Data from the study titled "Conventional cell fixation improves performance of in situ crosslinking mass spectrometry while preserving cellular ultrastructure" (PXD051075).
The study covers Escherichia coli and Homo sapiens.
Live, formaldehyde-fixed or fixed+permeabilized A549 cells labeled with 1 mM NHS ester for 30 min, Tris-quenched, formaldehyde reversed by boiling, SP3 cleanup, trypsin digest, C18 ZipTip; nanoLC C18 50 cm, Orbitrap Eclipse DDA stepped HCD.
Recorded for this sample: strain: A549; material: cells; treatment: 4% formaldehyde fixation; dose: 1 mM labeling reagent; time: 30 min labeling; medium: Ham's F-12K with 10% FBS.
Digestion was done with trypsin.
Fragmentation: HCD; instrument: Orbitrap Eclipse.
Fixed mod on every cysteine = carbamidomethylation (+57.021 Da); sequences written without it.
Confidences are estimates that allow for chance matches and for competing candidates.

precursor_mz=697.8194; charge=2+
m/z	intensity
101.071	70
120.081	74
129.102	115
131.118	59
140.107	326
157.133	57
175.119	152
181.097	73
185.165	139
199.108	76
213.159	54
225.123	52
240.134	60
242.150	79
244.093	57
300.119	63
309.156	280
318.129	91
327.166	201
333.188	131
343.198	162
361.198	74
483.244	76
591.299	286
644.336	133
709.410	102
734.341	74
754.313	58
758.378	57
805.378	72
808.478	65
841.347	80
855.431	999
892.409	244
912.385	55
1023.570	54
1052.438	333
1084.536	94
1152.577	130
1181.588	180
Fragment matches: {"175.119": "y(1)", "361.198": "y(2)", "734.341": "y(5)", "805.378": "y(6)", "892.409": "y(7)", "1052.438": "y(8)", "343.198": "b(3)"}
ID: TGK[Propionyl]CSACNVWR (highly likely, 90%)
Modifications: propionylation on K3; Theoretical neutral mass: 1393.6231 Da; Mass error: +0.8 ppm; Intensity explained: 20%; Cleavages seen: 6 of 10; Source protein: Cold shock domain-containing protein E1 (CSDE1, O75534); Precursor neutral mass: 1393.624 Da; Residues whose order the peaks leave open: T1-K3, C7-V9